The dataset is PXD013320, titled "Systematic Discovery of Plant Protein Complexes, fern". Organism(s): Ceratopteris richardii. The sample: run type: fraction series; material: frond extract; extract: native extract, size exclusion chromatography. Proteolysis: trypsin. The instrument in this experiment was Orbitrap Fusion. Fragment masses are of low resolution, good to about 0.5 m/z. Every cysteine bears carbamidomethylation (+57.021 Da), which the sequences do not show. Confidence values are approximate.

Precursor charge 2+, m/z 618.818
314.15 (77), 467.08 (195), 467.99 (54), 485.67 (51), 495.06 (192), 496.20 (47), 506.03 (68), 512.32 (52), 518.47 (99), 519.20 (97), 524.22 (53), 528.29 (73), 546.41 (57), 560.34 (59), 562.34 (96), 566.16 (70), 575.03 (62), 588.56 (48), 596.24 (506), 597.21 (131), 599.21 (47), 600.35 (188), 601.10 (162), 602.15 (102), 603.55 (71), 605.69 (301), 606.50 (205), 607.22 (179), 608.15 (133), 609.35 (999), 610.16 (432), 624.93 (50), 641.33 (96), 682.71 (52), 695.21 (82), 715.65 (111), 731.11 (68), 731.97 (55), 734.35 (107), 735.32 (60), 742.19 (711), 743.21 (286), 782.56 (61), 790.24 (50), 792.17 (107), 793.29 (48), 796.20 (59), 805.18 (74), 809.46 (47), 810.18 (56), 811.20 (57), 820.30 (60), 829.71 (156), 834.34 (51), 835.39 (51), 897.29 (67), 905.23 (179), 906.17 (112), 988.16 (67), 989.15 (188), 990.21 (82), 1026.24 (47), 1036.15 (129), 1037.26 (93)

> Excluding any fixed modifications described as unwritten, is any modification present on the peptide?
None to report.

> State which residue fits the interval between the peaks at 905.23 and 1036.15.
Observed difference: 130.92. Matching residue: methionine (M). Residue mass: 131.04.

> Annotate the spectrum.
mz,ion
467.08,a4
495.06,b4
496.20,b4 13C
562.34,y9++
609.35,parent-H2O++
742.19,y6
743.21,y6 13C
834.34,b7
905.23,y7
906.17,y7 13C
1036.15,y8
1037.26,y8 13C

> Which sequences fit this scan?
1) LSMYPELVER | firm, 99%

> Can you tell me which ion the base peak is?
The ion observed at m/z 609.35 is parent-H2O++. It represents the whole peptide after loss of water.